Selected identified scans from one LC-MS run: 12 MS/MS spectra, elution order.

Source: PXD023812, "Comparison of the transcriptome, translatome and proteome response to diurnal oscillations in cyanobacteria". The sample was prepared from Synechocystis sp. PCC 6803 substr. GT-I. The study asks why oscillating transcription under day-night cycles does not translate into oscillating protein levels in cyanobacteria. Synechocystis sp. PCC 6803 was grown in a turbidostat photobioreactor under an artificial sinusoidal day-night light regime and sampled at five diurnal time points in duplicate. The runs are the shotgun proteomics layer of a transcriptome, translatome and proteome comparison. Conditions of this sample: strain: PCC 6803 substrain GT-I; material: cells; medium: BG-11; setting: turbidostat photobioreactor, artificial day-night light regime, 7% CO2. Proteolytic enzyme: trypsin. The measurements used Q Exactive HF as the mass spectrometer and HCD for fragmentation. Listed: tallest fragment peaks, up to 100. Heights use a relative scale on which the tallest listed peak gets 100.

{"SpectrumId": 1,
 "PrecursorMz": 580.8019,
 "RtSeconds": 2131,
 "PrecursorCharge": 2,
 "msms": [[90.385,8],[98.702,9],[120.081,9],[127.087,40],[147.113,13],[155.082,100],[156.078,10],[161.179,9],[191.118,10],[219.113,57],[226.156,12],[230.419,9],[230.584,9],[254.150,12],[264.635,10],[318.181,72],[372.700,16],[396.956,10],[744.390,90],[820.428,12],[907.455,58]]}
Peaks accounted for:
ion	m/z
a2	127.087
y1	147.113
b2	155.082
a3	226.156
b3	254.150
y7	820.428
y8	907.455
Candidates:
1. GPVSEVNLSMK, probability 90%

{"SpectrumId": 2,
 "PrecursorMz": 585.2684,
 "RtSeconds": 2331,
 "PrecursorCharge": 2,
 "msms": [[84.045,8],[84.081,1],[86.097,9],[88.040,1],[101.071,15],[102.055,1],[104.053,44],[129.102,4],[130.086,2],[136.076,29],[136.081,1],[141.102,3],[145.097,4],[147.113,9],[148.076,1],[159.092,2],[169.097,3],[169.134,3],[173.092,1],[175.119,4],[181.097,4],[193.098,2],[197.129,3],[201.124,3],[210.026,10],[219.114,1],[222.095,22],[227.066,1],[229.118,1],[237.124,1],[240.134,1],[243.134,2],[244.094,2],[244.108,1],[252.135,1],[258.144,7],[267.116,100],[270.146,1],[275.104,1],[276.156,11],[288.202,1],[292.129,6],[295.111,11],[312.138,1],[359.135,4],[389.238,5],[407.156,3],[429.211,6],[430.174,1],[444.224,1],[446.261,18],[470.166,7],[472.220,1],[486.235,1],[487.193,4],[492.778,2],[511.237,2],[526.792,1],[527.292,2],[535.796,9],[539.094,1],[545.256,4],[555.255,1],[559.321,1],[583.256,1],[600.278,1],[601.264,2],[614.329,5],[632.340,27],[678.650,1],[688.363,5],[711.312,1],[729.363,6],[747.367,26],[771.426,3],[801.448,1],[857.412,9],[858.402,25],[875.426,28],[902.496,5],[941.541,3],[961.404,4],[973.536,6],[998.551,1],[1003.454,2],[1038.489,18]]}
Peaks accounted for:
ion	m/z
E-H2O immonium	84.045
K-NH3 immonium	84.081
L/I immonium	86.097
D immonium	88.040
Q immonium	101.071
E immonium	102.055
M immonium	104.053
y1-H2O	129.102
y1-NH3	130.086
Y immonium	136.076
y1	147.113
W immonium	159.092
internal LE	243.134
internal QD	244.094
internal WG	244.108
y2-H2O	258.144
a2	267.116
y2	276.156
internal YQ	292.129
b2	295.111
internal DWG	359.135
y3	389.238
internal YQD	407.156
y7-H2O(2+)	429.211
internal QDW	430.174
y4	446.261
internal DWGL	472.220
internal WGLE	486.235
internal QDWG	487.193
y8-NH3(2+)	511.237
y5-H2O	614.329
y5	632.340
y6-H2O	729.363
y6	747.367
y7-H2O	857.412
y7-NH3	858.402
y7	875.426
y8	1038.489
Candidates:
1. MYQDWGLEK, probability 99%
Looks chimeric with: VPATIEEIAAR (2+, m/z 585.33): y1 175.119, b2 197.129, y5 559.321, y6 688.363, y7 801.448, y8 902.496, y9 973.536

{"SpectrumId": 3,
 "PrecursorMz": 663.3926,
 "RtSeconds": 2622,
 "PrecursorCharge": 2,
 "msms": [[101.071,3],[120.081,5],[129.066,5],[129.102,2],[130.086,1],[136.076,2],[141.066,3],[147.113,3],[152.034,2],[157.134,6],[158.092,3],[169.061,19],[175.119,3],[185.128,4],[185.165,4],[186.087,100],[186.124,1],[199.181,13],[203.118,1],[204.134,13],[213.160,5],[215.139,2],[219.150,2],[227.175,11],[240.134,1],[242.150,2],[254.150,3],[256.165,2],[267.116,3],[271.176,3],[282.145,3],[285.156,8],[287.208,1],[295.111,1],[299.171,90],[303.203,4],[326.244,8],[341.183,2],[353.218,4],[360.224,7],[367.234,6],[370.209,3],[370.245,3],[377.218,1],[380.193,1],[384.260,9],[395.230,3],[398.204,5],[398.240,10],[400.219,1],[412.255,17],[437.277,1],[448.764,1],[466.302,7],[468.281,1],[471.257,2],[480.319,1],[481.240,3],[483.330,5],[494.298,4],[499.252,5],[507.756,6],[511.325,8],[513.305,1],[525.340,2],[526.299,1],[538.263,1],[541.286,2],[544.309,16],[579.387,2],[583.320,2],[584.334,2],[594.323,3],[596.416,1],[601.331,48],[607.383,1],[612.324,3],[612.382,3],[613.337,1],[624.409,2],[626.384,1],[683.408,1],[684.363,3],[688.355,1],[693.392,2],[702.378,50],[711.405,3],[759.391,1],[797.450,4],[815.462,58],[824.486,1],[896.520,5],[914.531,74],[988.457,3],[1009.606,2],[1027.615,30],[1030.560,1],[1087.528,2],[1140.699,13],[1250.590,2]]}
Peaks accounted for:
ion	m/z
Q immonium	101.071
y1-H2O	129.102
y1-NH3	130.086
y1	147.113
a2	158.092
b2-NH3	169.061
internal IV-CO	185.165
b2	186.087
y2-H2O	186.124
internal LI-CO	199.181
y2	204.134
internal IV	213.160
internal LT	215.139
internal LI	227.175
internal QL	242.150
a3	271.176
b3-NH3	282.145
b3	299.171
y3	303.203
internal LIV	326.244
internal PSGV	341.183
y4	360.224
a4	384.260
b4-NH3	395.230
internal PSGVG	398.204
b4	412.255
y10-H2O(2+)	448.764
a5	483.330
b5-NH3	494.298
b5	511.325
y6-H2O	526.299
y6	544.309
y7-H2O	583.320
a6	596.416
y7	601.331
b6-NH3	607.383
b6	624.409
y8-H2O	684.363
y8	702.378
y9-H2O	797.450
y9	815.462
y10-H2O	896.520
y10	914.531
y11-H2O	1009.606
y11	1027.615
y12	1140.699
Candidates:
1. GQLIVLTGPSGVGK, probability 99%
Looks chimeric with: ALAANADLYVNDAFGTAHR (3+, m/z 664.00): y1 175.119, b2 185.128, b3 256.165, y5 541.286, y6 688.355, y7 759.391, y9 988.457, y10 1087.528, y11 1250.590

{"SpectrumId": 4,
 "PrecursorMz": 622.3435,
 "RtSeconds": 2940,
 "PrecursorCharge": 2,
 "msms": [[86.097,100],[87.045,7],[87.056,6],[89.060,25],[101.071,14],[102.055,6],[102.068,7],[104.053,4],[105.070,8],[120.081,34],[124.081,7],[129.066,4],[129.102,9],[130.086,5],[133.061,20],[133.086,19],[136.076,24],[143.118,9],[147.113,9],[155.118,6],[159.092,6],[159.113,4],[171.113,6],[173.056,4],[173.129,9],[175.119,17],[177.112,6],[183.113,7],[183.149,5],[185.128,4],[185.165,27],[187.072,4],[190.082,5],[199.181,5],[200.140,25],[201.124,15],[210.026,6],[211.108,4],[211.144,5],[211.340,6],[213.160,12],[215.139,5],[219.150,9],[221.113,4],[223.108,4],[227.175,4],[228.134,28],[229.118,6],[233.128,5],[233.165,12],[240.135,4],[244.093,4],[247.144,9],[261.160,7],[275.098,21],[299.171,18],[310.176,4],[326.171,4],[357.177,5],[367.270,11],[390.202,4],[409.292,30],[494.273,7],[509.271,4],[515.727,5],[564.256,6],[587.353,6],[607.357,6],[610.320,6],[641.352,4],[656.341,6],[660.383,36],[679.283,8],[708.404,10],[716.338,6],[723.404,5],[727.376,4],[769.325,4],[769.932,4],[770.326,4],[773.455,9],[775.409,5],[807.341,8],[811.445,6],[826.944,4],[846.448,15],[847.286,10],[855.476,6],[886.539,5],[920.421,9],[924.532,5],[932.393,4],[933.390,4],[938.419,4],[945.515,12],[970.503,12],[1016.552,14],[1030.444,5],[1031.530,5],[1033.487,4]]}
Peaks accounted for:
ion	m/z
L/I immonium	86.097
a1	87.056
F immonium	120.081
y1	175.119
a2	200.140
b2-NH3	211.108
b2	228.134
b3	299.171
internal AVAD	357.177
y6	660.383
y7	775.409
y8	846.448
y9	945.515
y10	1016.552
Candidates:
1. NLAVADPFAVAR, probability 99%

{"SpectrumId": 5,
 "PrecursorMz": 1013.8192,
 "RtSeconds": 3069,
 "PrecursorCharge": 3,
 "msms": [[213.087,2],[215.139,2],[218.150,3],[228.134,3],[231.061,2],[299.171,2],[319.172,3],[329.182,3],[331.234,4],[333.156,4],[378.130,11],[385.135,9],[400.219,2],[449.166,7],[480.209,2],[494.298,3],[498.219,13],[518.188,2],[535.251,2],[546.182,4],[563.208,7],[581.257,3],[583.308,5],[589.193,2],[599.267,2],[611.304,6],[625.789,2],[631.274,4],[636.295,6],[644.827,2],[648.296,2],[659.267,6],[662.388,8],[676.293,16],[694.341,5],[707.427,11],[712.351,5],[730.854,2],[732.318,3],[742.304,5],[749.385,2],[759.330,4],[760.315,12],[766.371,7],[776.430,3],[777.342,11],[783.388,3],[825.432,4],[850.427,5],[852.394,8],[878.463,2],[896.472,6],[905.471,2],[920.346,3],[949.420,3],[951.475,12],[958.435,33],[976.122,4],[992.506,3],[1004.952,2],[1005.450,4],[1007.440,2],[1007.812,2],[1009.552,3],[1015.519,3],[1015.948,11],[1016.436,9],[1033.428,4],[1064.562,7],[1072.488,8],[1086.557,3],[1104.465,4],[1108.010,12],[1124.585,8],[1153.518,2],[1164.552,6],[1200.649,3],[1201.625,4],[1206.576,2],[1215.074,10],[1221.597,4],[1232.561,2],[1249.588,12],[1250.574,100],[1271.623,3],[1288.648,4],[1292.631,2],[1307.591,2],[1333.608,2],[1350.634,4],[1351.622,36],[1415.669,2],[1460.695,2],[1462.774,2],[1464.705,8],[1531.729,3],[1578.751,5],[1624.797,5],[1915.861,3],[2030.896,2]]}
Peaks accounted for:
ion	m/z
y3	319.172
internal PDGD	385.135
b5-H2O	480.209
b5	498.219
y5	535.251
a6	583.308
internal PDGDIT	599.267
b6	611.304
y6	636.295
y12(2+)	644.827
b7-H2O	694.341
b7	712.351
y14(2+)	730.854
y7	749.385
y15(2+)	766.371
b8	825.432
y8	850.427
y17(2+)	852.394
b9-H2O	878.463
b9	896.472
y9	951.475
y19(2+)	958.435
y29(3+)	976.122
y20-NH3(2+)	1007.440
precursor-H2O(3+)	1007.812
b10	1009.552
y20(2+)	1015.948
y10	1064.562
y21(2+)	1072.488
y22(2+)	1108.010
b11	1124.585
y23(2+)	1164.552
y11	1201.625
y24(2+)	1215.074
y25(2+)	1271.623
y12	1288.648
y14	1460.695
y15	1531.729
y19	1915.861
y20	2030.896
Candidates:
1. LPDGDITLAIDPDGDAGDSHLTTITSESGR, probability 99%
Looks chimeric with: SGIAAYYVIAPSEASANLAR (2+, m/z 1012.53): b4 329.182, b5 400.219, y10 1015.519, y11 1086.557

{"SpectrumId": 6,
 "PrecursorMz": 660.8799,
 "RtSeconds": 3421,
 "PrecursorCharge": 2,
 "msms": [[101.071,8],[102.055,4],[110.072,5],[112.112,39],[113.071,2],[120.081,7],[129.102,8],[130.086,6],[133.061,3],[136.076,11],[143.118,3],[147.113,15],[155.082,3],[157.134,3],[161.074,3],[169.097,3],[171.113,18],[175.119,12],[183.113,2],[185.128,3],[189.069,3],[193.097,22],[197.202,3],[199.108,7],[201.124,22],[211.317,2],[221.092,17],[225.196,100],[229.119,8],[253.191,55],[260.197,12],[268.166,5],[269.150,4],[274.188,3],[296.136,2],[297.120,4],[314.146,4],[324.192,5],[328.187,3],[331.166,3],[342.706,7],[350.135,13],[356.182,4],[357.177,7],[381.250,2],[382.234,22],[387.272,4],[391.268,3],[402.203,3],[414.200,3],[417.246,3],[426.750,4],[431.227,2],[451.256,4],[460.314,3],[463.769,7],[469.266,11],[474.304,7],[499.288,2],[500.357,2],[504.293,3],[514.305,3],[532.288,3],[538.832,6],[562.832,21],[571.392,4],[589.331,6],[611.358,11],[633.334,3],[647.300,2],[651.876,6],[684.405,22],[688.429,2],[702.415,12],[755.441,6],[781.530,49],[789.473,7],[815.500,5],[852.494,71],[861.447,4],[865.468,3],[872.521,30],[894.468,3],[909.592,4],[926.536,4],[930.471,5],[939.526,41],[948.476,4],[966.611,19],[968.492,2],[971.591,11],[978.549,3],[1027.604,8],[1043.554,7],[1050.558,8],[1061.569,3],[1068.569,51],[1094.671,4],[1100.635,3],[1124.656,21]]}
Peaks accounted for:
ion	m/z
Q immonium	101.071
H immonium	110.072
y1-H2O	129.102
y1-NH3	130.086
y1	147.113
a2	183.113
b2-H2O	193.097
y2	260.197
b3	324.192
b8(2+)	431.227
y4	460.314
y8(2+)	463.769
y9(2+)	499.288
a5	504.293
b5	532.288
b6	633.334
precursor-H2O(2+)	651.876
y6	688.429
y7	789.473
b8	861.447
y8	926.536
b9-H2O	930.471
b9	948.476
b10-H2O	1043.554
b10	1061.569
Candidates:
1. [-17.0265]-QVLAHTLDSIIK, probability 90%

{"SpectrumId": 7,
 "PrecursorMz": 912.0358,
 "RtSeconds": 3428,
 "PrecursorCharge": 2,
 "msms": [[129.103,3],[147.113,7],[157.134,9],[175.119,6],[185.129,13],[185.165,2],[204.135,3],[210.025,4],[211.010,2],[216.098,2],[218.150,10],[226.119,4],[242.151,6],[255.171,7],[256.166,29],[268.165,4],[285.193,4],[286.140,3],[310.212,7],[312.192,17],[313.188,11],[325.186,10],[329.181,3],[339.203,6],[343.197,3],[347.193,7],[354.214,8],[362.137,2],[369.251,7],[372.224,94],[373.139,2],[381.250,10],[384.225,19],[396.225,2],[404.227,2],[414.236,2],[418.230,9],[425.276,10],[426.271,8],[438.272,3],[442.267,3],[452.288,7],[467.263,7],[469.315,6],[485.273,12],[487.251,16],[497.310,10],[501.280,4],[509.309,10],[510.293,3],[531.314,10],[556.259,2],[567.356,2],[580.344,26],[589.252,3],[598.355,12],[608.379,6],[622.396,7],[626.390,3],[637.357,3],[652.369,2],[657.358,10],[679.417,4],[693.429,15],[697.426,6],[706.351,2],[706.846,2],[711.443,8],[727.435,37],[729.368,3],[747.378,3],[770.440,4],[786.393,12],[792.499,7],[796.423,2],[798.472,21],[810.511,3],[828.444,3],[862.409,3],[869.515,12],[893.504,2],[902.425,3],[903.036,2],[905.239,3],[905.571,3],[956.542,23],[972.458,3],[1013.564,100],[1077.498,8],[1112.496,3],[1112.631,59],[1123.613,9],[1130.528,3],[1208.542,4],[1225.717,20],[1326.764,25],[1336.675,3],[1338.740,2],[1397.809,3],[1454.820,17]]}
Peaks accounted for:
ion	m/z
y1-H2O	129.103
y1	147.113
a2	157.134
b2	185.129
internal GSA	216.098
y2	218.150
internal ALG	242.151
b3	256.166
internal APV	268.165
internal PVL	310.212
internal ALGA	313.188
y3-H2O	329.181
internal AAPV	339.203
internal LGAT	343.197
y3	347.193
b4	369.251
internal APVL	381.250
y4	418.230
b5	426.271
a6	469.315
b6	497.310
internal PVLAE	510.293
y5	531.314
b7-H2O	580.344
b7	598.355
b8-H2O	693.429
b8	711.443
y7	727.435
b9-H2O	792.499
y8	798.472
b9	810.511
y9	869.515
precursor-H2O(2+)	903.036
y10	956.542
y11	1013.564
y12	1112.631
y13	1225.717
y14	1326.764
y15	1397.809
y16	1454.820
Candidates:
1. AIALGATLVGSAAPVLAEAK, probability 99%
Looks chimeric with: TPEEVWVAGASGNLLMSQDGGQTWAK (3+, m/z 911.44): y3 404.227, b5 556.259, y7 747.378, y8 862.409, y10 1077.498, y11 1208.542

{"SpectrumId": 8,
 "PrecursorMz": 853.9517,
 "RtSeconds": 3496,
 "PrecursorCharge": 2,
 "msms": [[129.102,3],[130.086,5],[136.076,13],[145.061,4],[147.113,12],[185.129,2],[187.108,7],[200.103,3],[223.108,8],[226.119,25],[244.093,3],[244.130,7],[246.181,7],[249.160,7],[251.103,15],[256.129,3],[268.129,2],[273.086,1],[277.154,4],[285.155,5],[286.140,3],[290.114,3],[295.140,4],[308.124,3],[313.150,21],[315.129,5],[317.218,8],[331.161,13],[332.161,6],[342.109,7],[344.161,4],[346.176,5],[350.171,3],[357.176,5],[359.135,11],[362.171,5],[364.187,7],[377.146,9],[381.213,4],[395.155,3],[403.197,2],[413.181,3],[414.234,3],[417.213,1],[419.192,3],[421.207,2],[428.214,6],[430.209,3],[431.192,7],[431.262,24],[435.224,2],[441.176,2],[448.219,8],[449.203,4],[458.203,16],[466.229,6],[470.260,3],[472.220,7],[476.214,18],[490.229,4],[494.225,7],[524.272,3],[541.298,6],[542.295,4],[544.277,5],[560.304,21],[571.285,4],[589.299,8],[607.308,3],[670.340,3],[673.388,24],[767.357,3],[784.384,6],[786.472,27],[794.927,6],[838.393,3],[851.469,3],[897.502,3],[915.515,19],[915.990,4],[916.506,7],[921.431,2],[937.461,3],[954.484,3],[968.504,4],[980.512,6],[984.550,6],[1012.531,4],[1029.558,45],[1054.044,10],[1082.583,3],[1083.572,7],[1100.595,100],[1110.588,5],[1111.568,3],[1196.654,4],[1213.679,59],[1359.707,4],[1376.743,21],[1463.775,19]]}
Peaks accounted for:
ion	m/z
y1-H2O	129.102
y1-NH3	130.086
Y immonium	136.076
b2	145.061
y1	147.113
internal IA	185.129
internal SV	187.108
internal SY-CO	223.108
b3-H2O	226.119
internal NE	244.093
b3	244.130
y2	246.181
internal YI-CO	249.160
internal SY	251.103
internal YI	277.154
internal NAV	285.155
b4-H2O	313.150
internal ANE	315.129
y3	317.218
b4	331.161
internal VSY-H2O	332.161
internal SYI-H2O	346.176
internal VSY	350.171
internal NEL	357.176
internal SYI	364.187
y4-NH3	414.234
internal IANE	428.214
y4	431.262
internal SYIA	435.224
a5	466.229
internal NELL	470.260
b5-H2O	476.214
b5	494.225
y5-H2O	542.295
y5	560.304
b6-H2O	589.299
b6	607.308
y6	673.388
y7	786.472
y8-H2O	897.502
y8	915.515
b9	921.431
y9-NH3	1012.531
y9	1029.558
y10-H2O	1082.583
y10-NH3	1083.572
y10	1100.595
y11-NH3	1196.654
y11	1213.679
y12-NH3	1359.707
y12	1376.743
y13	1463.775
Candidates:
1. GSVSYIANELLENAVK, probability 99%

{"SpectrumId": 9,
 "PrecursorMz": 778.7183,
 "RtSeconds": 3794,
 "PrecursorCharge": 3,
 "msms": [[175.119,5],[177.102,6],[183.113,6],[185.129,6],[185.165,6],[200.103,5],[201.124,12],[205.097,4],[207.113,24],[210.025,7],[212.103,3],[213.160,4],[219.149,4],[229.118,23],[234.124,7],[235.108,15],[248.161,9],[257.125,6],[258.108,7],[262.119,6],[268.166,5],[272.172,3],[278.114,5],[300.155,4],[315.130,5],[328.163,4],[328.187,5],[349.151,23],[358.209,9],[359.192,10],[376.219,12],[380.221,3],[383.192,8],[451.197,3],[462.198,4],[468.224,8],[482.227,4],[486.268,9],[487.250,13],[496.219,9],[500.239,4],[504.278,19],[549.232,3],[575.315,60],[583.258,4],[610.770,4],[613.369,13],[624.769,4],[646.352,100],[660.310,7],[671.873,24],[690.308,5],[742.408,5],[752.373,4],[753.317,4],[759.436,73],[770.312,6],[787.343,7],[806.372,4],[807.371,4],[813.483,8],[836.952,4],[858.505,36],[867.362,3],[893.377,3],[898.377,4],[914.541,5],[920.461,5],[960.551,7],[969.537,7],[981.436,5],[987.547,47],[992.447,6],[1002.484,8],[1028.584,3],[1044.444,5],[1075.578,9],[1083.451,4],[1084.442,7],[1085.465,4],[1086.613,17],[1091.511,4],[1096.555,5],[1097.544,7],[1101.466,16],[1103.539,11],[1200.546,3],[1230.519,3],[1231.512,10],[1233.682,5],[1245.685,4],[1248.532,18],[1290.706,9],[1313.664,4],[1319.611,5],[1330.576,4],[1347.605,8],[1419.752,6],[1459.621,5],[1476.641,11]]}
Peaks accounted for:
ion	m/z
internal GF-CO	177.102
internal LA	185.129
internal VL-CO	185.165
internal AQ	200.103
internal VE-CO	201.124
internal GF	205.097
a2	207.113
internal VL	213.160
internal VE	229.118
internal NF-CO	234.124
b2	235.108
y2	248.161
internal QQ	257.125
internal QE	258.108
internal NF	262.119
internal YN	278.114
internal QEG	315.130
internal AQQ	328.163
internal VEV	328.187
b3	349.151
y3-H2O	358.209
y3-NH3	359.192
y3	376.219
y7(2+)	380.221
internal GFQE	462.198
a4	468.224
y4-H2O	486.268
y4-NH3	487.250
b4	496.219
y4	504.278
y5	575.315
y6	646.352
y7-NH3	742.408
y7	759.436
b7-NH3	770.312
b7	787.343
y8	858.505
b8-NH3	898.377
y9-H2O	969.537
y9	987.547
b9	1044.444
b10-H2O	1083.451
b10-NH3	1084.442
y10	1086.613
b10	1101.466
b11-H2O	1230.519
b11-NH3	1231.512
y11	1233.682
b11	1248.532
y12	1290.706
a12	1319.611
b12-NH3	1330.576
b12	1347.605
y13	1419.752
b13-NH3	1459.621
b13	1476.641
Candidates:
1. AYNFSGFQEGFVEVLAAQQTK, probability 99%

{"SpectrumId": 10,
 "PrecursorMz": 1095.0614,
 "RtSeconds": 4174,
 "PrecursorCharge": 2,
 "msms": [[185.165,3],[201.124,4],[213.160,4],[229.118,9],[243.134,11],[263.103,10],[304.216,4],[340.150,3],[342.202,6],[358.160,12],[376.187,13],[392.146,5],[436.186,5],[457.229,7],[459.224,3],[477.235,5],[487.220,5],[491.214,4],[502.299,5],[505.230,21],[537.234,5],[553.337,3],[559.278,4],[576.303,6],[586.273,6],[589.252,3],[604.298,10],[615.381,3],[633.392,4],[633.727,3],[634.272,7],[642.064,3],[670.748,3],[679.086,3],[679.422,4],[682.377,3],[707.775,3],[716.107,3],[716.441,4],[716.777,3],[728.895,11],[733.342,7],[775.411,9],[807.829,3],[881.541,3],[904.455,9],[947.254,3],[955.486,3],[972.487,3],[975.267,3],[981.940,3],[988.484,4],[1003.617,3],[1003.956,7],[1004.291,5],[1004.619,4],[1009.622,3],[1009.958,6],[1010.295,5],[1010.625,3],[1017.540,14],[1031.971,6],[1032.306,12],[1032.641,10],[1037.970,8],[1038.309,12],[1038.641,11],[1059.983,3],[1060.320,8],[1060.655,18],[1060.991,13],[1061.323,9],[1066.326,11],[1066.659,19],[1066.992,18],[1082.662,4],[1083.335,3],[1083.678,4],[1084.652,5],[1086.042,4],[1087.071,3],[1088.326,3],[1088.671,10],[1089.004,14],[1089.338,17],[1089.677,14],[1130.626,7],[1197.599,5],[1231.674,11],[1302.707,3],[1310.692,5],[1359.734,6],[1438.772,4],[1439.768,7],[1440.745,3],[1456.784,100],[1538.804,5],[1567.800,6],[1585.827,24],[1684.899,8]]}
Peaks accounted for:
ion	m/z
b2	263.103
internal DLE-H2O	340.150
internal LEV	342.202
internal DLE	358.160
b3	376.187
internal DLEV	457.229
a4	477.235
b4-H2O	487.220
y4	502.299
b4	505.230
internal PGATIL	553.337
a5	576.303
b5	604.298
y5	615.381
y13(2+)	728.895
b6	733.342
y6	775.411
y7	904.455
y8	1017.540
y9	1130.626
y10	1231.674
y11	1302.707
y12	1359.734
y13-H2O	1438.772
y13-NH3	1439.768
y13	1456.784
y14	1585.827
y15	1684.899
Candidates:
1. FDLEVEPGATILEC[+57.0215]LNQIK, probability 99%

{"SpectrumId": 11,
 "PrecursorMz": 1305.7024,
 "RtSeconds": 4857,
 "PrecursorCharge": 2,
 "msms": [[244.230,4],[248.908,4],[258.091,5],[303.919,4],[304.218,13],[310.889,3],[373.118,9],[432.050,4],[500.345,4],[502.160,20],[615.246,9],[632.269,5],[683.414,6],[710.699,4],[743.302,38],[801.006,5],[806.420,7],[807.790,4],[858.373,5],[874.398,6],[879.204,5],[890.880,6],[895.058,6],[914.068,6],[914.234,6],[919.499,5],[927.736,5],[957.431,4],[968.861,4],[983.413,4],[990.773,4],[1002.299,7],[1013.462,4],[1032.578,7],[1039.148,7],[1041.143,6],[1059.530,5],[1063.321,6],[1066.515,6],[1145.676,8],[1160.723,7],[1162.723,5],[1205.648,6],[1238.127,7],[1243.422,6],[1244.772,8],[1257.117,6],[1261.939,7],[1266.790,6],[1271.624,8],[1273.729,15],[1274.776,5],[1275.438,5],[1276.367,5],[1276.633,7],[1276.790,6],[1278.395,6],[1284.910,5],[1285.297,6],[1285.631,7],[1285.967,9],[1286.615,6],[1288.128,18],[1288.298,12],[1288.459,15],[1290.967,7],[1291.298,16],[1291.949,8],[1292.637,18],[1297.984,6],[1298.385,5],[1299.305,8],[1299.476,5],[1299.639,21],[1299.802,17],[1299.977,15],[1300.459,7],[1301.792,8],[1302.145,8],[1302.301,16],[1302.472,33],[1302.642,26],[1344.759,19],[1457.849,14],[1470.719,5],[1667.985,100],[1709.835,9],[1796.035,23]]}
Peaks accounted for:
ion	m/z
internal PC[+57.0215]D	373.118
internal PC[+57.0215]DE	502.160
internal PC[+57.0215]DEL	615.246
internal PC[+57.0215]DELQ	743.302
y7	806.420
y8	919.499
y9	1032.578
y10	1145.676
y21(2+)	1205.648
y11	1273.729
y12	1344.759
y13	1457.849
y15	1667.985
y16	1796.035
Candidates:
1. SIPC[+57.0215]DELQPLLAQILIEQFGAVR, probability 90%

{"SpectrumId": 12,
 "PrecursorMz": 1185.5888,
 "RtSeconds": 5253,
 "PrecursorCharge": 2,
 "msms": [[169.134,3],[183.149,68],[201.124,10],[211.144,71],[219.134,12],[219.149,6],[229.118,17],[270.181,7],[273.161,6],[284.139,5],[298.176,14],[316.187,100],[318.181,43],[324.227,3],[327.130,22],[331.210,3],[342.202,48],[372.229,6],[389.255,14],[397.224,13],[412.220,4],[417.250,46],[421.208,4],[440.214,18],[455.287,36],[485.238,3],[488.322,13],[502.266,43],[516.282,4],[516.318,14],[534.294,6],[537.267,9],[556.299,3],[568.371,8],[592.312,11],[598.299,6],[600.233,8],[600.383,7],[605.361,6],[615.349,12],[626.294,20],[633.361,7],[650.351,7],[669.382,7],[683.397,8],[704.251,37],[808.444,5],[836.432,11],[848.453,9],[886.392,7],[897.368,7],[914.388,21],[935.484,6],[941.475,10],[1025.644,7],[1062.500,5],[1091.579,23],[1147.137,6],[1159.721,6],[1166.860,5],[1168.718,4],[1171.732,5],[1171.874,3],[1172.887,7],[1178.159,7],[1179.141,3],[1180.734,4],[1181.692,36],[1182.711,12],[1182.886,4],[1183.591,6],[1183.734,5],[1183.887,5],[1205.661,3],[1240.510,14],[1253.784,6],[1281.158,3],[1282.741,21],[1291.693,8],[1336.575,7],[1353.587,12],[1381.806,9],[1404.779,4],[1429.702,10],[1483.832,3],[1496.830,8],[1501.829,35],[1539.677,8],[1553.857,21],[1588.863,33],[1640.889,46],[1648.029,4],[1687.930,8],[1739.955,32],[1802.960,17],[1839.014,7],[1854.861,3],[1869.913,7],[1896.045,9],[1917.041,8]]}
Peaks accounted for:
ion	m/z
y2-H2O	201.124
y2	219.134
y3-H2O	298.176
y3	316.187
b3	318.181
internal NDP	327.130
a4	389.255
internal IWP	397.224
b4	417.250
internal NDPL	440.214
a5	488.322
y4	502.266
b5	516.318
internal PLPND	537.267
y5	615.349
internal PNDIW	626.294
internal PLPNDI	650.351
internal PDDFND	704.251
y8	941.475
b13	1429.702
y16	1854.861
Candidates:
1. GLFVVPDDFNDPLPNDIWPLS, probability 90%